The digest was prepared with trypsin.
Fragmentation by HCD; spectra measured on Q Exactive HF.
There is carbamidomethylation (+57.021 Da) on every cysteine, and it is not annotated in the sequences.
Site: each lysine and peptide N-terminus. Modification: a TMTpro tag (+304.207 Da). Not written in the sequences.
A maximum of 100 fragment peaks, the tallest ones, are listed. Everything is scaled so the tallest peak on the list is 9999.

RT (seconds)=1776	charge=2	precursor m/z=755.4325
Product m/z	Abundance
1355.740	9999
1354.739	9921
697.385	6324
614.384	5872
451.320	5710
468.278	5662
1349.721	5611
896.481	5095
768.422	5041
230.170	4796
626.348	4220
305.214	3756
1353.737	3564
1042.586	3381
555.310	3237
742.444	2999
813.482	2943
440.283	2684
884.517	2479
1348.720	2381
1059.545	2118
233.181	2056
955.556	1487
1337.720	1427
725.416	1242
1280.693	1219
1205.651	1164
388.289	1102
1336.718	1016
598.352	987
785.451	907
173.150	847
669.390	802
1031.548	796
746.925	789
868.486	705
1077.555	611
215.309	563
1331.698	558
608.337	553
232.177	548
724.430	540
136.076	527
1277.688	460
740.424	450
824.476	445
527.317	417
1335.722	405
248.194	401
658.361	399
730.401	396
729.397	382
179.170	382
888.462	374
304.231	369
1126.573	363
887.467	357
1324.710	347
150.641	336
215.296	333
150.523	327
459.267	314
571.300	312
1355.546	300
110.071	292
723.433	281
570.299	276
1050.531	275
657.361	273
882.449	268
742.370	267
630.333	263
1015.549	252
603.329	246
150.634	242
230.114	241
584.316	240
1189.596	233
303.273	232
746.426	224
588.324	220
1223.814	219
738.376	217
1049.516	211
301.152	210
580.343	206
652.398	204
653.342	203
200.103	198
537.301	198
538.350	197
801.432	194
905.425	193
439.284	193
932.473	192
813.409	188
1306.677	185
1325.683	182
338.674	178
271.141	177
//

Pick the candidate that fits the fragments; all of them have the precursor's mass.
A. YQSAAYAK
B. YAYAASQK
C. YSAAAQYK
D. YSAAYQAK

Result: C, YSAAAQYK. For the b and y ions, the match counts are 4 for A, 4 for B, 14 for C and 10 for D.

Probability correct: 0.99
What each peak is:
136.076 immonium Y
200.103 int. AQ
230.114 int. SAA
271.141 int. AAQ
301.152 int. SAAA
305.214 tag ion
440.283 a1
451.320 y1
468.278 b1
527.317 a2
537.301 b2-H2O
555.310 b2
598.352 a3
608.337 b3-H2O
614.384 y2
626.348 b3
669.390 a4
697.385 b4
724.430 y3-H2O
725.416 y3-NH3
740.424 a5
742.444 y3
746.426 prec-H2O^2+
746.925 prec-NH3^2+
768.422 b5
813.482 y4
868.486 a6
884.517 y5
896.481 b6
955.556 y6
1031.548 a7
1042.586 y7
1059.545 b7